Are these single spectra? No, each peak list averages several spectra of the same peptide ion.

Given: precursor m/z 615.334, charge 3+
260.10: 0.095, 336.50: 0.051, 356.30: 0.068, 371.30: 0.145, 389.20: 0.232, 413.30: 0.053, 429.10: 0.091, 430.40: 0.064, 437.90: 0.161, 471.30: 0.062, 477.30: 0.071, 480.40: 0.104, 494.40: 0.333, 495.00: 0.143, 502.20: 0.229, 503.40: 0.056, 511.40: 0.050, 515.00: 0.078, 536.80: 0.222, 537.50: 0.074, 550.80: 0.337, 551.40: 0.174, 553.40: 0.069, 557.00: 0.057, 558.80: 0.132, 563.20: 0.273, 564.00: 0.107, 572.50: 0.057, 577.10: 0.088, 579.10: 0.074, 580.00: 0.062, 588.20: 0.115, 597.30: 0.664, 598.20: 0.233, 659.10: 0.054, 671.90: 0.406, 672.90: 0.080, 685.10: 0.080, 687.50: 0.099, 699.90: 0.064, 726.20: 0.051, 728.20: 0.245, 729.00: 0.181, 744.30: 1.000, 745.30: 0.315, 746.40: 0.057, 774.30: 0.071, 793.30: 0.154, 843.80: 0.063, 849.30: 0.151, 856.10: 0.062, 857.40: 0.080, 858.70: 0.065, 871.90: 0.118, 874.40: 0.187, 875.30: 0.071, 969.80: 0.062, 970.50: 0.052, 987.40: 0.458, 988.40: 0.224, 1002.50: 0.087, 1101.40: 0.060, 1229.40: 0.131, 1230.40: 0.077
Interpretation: IPNSWEM[+15.9949]LIEILELK (prob. 99%)
Calculated monoisotopic mass: 1842.9801 Da; Share of listed intensity explained: 60%; Bonds covered: 8 of 14; Protein: Hsp70 nucleotide exchange factor fes1 (fes1, O43030); Order taken from the database: I1-M7
Identified fragments:
260.10: y2
389.20: y3
429.10: y7²⁺ or b7-H2O²⁺
437.90: b7²⁺
494.40: b8²⁺
502.20: y4
503.40: y4+i
550.80: b9²⁺
597.30: y5-H2O
671.90: b11²⁺
728.20: b12²⁺
744.30: y6
745.30: y6+i
793.30: b13²⁺
849.30: b14²⁺
857.40: y7
874.40: b7
875.30: b7+i
970.50: y8
987.40: b8
988.40: b8+i
1229.40: b10
1230.40: b10+i

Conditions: Sample species: Schizosaccharomyces pombe. MS/MS fragmentation: CID. Expect fragment mass errors of up to 0.5 m/z.